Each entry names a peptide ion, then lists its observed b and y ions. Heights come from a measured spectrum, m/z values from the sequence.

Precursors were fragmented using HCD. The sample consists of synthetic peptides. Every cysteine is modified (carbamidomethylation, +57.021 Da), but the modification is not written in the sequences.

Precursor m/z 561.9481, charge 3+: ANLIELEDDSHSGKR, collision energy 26
175.119:3 y1
186.087:38 b2
292.667:1 y5++
299.171:26 b3
303.214:1 y2
336.183:2 y6++
360.235:1 y3
393.696:2 y7++
412.255:4 b4
447.267:3 y4
451.210:4 y8++
515.731:11 y9++
541.298:2 b5
572.273:30 y10++
584.326:1 y5
619.288:2 b11++
636.794:100 y11++
654.382:1 b6
671.358:3 y6
693.336:79 y12++
749.878:38 y13++
755.363:1 b14++
786.385:2 y7
806.900:4 y14++
901.412:3 y8
1030.455:3 y9
1143.539:1 y10
1272.582:1 y11

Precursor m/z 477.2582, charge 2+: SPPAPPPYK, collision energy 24
147.113:2 y1
185.092:40 b2
282.145:4 b3
301.171:3 y5++
353.182:9 b4
385.216:19 y7++
407.229:1 y3
433.742:28 y8++
450.235:1 b5
504.282:3 y4
547.287:1 b6
601.334:43 y5
672.372:8 y6
769.424:100 y7
807.404:1 b8

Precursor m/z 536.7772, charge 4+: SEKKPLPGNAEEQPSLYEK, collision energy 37
147.113:26 y1
173.092:5 b3++
217.082:23 b2
276.155:24 y2
345.177:4 b3
368.697:39 y6++
419.245:4 b8++
439.219:46 y3
473.272:9 b4
476.267:18 b9++
511.785:43 b10++
552.303:26 y4
570.325:2 b5
576.306:39 b11++
639.335:41 y5
640.828:27 b12++
683.409:25 b6
704.857:6 b13++
736.388:100 y6
951.526:6 b9
1022.563:6 b10
1151.605:3 b11

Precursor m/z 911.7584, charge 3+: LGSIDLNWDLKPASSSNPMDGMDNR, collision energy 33
171.113:25 b2
175.119:18 y1
258.145:41 b3
289.162:79 y2
371.229:3 b4
404.189:8 y3
468.189:28 y8++
486.256:25 b5
535.229:3 y4
592.251:100 y5
599.340:6 b6
707.278:37 y6
713.383:6 b7
739.804:18 y14++
803.851:17 y15++
838.318:23 y7
860.393:8 y16++
899.462:6 b8
917.907:8 y17++
935.371:100 y8
1010.946:9 y18++
1014.489:7 b9
1049.414:13 y9
1067.968:13 y19++
1124.510:4 y20++
1136.446:10 y10
1182.023:11 y21++
1223.478:10 y11
1381.547:7 y13
1478.600:91 y14
1606.695:5 y15

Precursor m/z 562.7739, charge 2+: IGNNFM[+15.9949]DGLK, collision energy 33
147.113:35 y1
171.113:38 b2
260.197:7 y2
285.156:14 b3
317.218:54 y3
363.678:2 y6++
399.199:6 b4
420.700:4 y7++
432.245:36 y4
477.721:4 y8++
506.232:1 y9++
546.267:3 b5
579.281:45 y5
693.302:1 b6
726.349:44 y6
808.329:2 b7
840.392:32 y7
865.351:2 b8
954.435:24 y8
1011.456:100 y9

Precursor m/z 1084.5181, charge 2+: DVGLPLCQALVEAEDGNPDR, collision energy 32
175.119:16 y1
215.103:32 b2
272.124:100 b3
290.146:1 y2
385.208:9 b4
387.199:21 y3
482.261:4 b5
501.242:2 y4
558.263:52 y5
595.345:2 b6
673.290:15 y6
755.376:3 b7
787.349:4 y14++
802.333:15 y7
873.370:37 y8
883.434:4 b8
892.418:30 y16++
948.960:3 y17++
954.471:3 b9
1002.412:60 y9
1067.555:2 b10
1101.481:55 y10
1166.624:2 b11
1214.565:43 y11
1285.602:36 y12
1413.661:22 y13
1573.691:27 y14
1686.775:7 y15
1783.828:56 y16

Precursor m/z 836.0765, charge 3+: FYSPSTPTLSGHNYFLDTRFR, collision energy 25
175.119:2 y1
290.172:7 y4++
311.139:48 b2
398.171:30 b3
495.224:1 b4
579.336:10 y4
616.315:1 y9++
683.304:3 b6
684.844:1 y10++
713.355:5 y11++
756.871:8 y12++
813.413:4 y13++
863.937:4 y14++
912.463:100 y15++
962.987:12 y16++
1006.503:18 y17++
1055.029:72 y18++
1081.520:1 b10
1098.545:66 y19++
1180.077:3 y20++

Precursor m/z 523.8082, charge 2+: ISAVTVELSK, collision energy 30
147.113:17 y1
201.123:60 b2
234.145:8 y2
272.160:21 b3
347.229:11 y3
371.229:6 b4
472.277:2 b5
476.271:12 y4
575.340:18 y5
676.388:82 y6
700.388:5 b7
775.456:36 y7
846.493:86 y8
933.525:100 y9

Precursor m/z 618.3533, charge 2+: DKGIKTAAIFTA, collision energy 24
191.103:100 y2
244.129:13 b2
301.151:3 b3
338.171:40 y3
414.235:36 b4
449.771:10 b9++
451.255:4 y4
522.292:1 y5
523.306:52 b10++
542.330:8 b5
560.840:6 y11++
573.830:83 b11++
643.377:4 b6
694.377:3 y7
714.414:5 b7
785.452:18 b8
822.472:8 y8
898.536:86 b9
935.556:1 y9
992.578:15 y10
1045.604:78 b10